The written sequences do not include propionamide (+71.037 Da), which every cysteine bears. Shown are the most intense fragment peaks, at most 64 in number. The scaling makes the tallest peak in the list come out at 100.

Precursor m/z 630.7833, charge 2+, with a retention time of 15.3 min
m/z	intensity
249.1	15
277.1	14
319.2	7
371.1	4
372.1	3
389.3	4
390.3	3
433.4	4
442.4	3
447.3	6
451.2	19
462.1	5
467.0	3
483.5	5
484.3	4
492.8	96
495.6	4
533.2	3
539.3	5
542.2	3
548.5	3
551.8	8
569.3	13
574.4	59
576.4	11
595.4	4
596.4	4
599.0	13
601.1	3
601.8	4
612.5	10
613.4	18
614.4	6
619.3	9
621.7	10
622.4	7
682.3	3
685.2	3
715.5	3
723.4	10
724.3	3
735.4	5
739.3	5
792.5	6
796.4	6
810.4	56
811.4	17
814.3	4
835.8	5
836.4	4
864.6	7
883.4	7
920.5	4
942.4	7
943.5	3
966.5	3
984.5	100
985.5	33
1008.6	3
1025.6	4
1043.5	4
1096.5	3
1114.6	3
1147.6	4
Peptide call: IYCSM(+15.99)EGATAK
Posterior probability: 99%
Formula: C52H85N13O19S2
Precursor mass error: -0.4 ppm
Intensity explained: 70%
Backbone bonds with an ion: 10 of 10
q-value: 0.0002
Order not fixed by the main ion series: none
Ion assignments: y3 = 319.2, y4 = 390.3, y5 = 447.3, y6 = 576.4, y7 = 723.4, y8 = 810.4, y9 = 984.5, y9^2 = 492.8, y10 = 1147.6, y10^2 = 574.4, b2 = 277.1, b3 = 451.2, b6 = 814.3, b8 = 942.4, b9 = 1043.5, b10 = 1114.6, y9-H2O = 966.5, b3-H2O = 433.4, b10-H2O = 1096.5, a2 = 249.1, p-H2O^2 = 621.7, y7 iso1 = 724.3, y8 iso1 = 811.4, b8 iso1 = 943.5, y9 iso1 = 985.5

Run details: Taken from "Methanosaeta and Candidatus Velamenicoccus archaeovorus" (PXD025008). Experimental condition: run type: fraction series; organism: Methanosaeta and Candidatus Velamenicoccus archaeovorus (enrichment culture); material: cells; medium: methanogenic medium with limonene as carbon source; extract: 10 000 S pellet (10kS cells); fraction: gel slice 02. Protease: trypsin. Setup: LTQ Orbitrap Velos, CID. Fragment m/z values are accurate only to about 0.5.